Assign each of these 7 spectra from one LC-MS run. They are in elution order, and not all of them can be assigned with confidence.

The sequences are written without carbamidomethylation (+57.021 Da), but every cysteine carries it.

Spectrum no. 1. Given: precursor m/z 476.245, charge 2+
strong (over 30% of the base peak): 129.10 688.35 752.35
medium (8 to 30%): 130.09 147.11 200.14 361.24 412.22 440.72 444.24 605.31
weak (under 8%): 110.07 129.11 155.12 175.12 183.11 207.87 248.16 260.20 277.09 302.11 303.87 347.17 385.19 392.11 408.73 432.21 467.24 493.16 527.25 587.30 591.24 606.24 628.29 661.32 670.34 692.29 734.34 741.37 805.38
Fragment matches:
- 147.11: y1 +K
- 260.20: y2 +L
- 361.24: y3 +T
- 605.31: y5 +ED
- 752.35: y6 +M[+15.9949]
- 440.72: y7^2 +K
- 200.14: b2 +AK
- 347.17: b3 +M[+15.9949]
- 591.24: b5 +ED
- 692.29: b6 +T
- 805.38: b7 +L
- 129.10: y1-18
- 130.09: y1-17
- 587.30: y5-18
- 688.35: y6-64
- 734.34: y6-18
- 408.73: y7-64^2
- 432.21: y7-17^2
- 183.11: b2-17
- 412.22: b4-64
- 527.25: b5-64
- 741.37: b7-64
- 444.24: parent-64^2
- 467.24: parent-18^2
- 277.09: internal M[+15.9949]E
- 392.11: internal M[+15.9949]ED
- 493.16: internal M[+15.9949]EDT
Best match: AKM[+15.9949]EDTLK
Confidence: 99%
Molecular formula: C39H70N10O15S
Matched intensity: 93%
Cleavages seen: 6 of 7
Source protein: Glycine--tRNA ligase (GARS1, P41250)
Residues whose order the peaks leave open: E4-D5

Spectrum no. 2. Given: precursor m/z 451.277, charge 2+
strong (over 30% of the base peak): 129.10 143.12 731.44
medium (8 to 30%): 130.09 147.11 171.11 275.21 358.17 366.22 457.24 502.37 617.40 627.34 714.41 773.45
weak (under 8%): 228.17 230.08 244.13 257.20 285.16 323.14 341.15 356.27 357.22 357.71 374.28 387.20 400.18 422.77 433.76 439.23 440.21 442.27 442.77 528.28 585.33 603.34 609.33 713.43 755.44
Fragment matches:
- 147.11: y1 +K
- 275.21: y2 +K
- 374.28: y3 +V
- 502.37: y4 +K
- 617.40: y5 +D
- 731.44: y6 +N
- 366.22: y6^2
- 422.77: y7^2 +L
- 171.11: b2 +GL
- 285.16: b3 +N
- 400.18: b4 +D
- 528.28: b5 +K
- 627.34: b6 +V
- 755.44: b7 +K
- 129.10: y1-18
- 130.09: y1-17
- 257.20: y2-18
- 356.27: y3-18
- 713.43: y6-18
- 714.41: y6-17
- 357.22: y6-18^2
- 357.71: y6-17^2
- 609.33: b6-18
- 143.12: a2
- 442.27: parent-18^2
- 442.77: parent-17^2
- 228.17: internal KV
- 230.08: internal ND
- 244.13: internal DK
- 358.17: internal NDK
- 457.24: internal NDKV
Best match: GLNDKVKK
Confidence: 99%
Molecular formula: C39H72N12O12
Matched intensity: 91%
Cleavages seen: 7 of 7
Source protein: Trifunctional enzyme subunit alpha, mitochondrial (HADHA, P40939)
Residues whose order the peaks leave open: none

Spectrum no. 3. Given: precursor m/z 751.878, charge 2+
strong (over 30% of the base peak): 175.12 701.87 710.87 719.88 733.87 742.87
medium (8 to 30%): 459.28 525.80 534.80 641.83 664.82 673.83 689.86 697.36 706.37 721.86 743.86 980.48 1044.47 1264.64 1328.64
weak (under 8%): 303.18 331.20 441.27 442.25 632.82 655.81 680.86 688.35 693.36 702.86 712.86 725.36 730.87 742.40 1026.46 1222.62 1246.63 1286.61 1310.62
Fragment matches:
- 175.12: y1 +R
- 459.28: y3 +QR
- 742.40: y6 +PAD
- 534.80: y9^2 +GRL
- 1044.47: b10
- 1328.64: b12 +QR
- 664.82: b12^2
- 441.27: y3-18
- 442.25: y3-17
- 525.80: y9-18^2
- 697.36: b7-64
- 980.48: b10-64
- 1026.46: b10-18
- 1264.64: b12-64
- 1310.62: b12-18
- 655.81: b12-18^2
- 719.88: parent-64^2
- 742.87: parent-18^2
Best match: M[+15.9949]TADGRLPADQRR
Confidence: 90%
Molecular formula: C59H103N23O21S
Matched intensity: 57%
Cleavages seen: 4 of 12
Source protein: Mitochondrial 2-oxoglutarate/malate carrier protein (SLC25A11, Q02978)
Residues whose order the peaks leave open: M1-D4, G5-L7, P8-D10, Q11-R12

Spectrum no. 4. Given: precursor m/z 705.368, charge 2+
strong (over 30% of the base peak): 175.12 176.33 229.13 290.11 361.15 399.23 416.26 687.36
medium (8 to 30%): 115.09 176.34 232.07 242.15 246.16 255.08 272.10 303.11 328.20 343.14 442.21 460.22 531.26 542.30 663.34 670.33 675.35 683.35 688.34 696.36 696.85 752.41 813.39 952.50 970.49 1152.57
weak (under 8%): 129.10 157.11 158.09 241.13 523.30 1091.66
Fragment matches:
- 175.12: y1 +R
- 246.16: y2 +A
- 752.41: y8
- 952.50: y10 +AE
- 1152.57: y12 +AE
- 970.49: b10
- 157.11: y1-18
- 158.09: y1-17
- 229.13: y2-17
- 241.13: b2-17
- 696.36: parent-18^2
- 696.85: parent-17^2
- 242.15: internal AAV
Best match: TRAEAEAAAVHGAR
Confidence: 90%
Molecular formula: C57H96N22O20
Matched intensity: 28%
Cleavages seen: 6 of 13
Source protein: RNA-binding protein 26 (RBM26, Q5T8P6)
Residues whose order the peaks leave open: T1-R2, A3-E4, A5-E6, A7-V10, H11-G12

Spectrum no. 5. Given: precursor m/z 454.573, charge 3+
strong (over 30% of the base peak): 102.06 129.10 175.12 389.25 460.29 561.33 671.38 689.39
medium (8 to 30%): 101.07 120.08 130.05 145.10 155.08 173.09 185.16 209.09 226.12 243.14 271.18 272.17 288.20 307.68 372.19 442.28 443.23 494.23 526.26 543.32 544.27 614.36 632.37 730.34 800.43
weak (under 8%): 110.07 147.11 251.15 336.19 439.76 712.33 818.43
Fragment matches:
- 175.12: y1 +R
- 288.20: y2 +L
- 389.25: y3 +T
- 460.29: y4 +A
- 561.33: y5 +T
- 632.37: y6 +A
- 689.39: y7 +G
- 818.43: y8 +E
- 243.14: b2 +NK
- 372.19: b3 +E
- 443.23: b4 +A
- 544.27: b5 +T
- 730.34: b7 +EG
- 271.18: y2-17
- 442.28: y4-18
- 543.32: y5-18
- 272.17: y5-18^2
- 614.36: y6-18
- 307.68: y6-18^2
- 671.38: y7-18
- 336.19: y7-18^2
- 800.43: y8-18
- 226.12: b2-17
- 526.26: b5-18
- 712.33: b7-18
- 145.10: internal AT-28
- 155.08: internal AT-18
- 173.09: internal AT
- 102.06: imm(E)
Best match: NKEATEGATATLR
Confidence: 99%
Molecular formula: C55H96N18O22
Matched intensity: 84%
Cleavages seen: 11 of 12
Source protein: Obscurin (OBSCN, Q5VST9)
Residues whose order the peaks leave open: N1-K2

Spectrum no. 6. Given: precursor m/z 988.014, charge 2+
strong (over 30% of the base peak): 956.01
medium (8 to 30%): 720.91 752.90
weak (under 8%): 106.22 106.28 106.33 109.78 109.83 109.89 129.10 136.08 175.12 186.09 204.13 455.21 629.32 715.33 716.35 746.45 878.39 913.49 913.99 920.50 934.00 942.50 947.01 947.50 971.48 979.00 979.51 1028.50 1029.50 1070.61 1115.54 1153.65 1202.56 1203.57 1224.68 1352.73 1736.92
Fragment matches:
- 175.12: y1 +R
- 746.45: y6
- 752.90: y13^2
- 186.09: b2 +AN
- 1070.61: y9-17
- 720.91: y13-64^2
- 1736.92: b17-64
- 956.01: parent-64^2
- 979.00: parent-18^2
- 979.51: parent-17^2
Best match: ANIGDAQAM[+15.9949]GQRPITFLR
Confidence: 60%
Not ruled out: something unlisted (40%)

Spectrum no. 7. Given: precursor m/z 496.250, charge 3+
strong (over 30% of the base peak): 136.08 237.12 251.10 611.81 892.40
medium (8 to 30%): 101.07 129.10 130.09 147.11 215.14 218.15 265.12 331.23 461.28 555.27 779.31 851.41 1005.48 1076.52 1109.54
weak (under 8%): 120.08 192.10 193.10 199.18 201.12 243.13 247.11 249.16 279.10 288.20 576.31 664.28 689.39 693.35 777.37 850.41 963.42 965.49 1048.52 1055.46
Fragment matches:
- 147.11: y1 +K
- 218.15: y2 +A
- 331.23: y3 +L
- 1109.54: y9
- 555.27: y9^2
- 611.81: y10^2 +L
- 693.35: y11^2 +Y
- 265.12: b2 +TY
- 129.10: y1-18
- 130.09: y1-17
- 201.12: y2-17
- 247.11: b2-18
- 237.12: a2
- 120.08: imm(F)
- 136.08: imm(Y)
Best match: TYLDMNRFDLAK
Confidence: 99%
Molecular formula: C66H103N17O20S
Matched intensity: 57%
Cleavages seen: 6 of 11
Source protein: Vacuolar protein sorting-associated protein 18 homolog (VPS18, Q9P253)
Residues whose order the peaks leave open: D4-D9

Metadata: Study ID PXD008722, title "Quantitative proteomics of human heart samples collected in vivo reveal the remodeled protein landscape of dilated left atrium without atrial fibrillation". The sample material stems from Homo sapiens. Experimental condition: material: right atrium biopsy; clinical group: mitral valve regurgitation; fraction: 1. For digestion, trypsin was used. The instrument in this experiment was Q Exactive; ions were fragmented by HCD.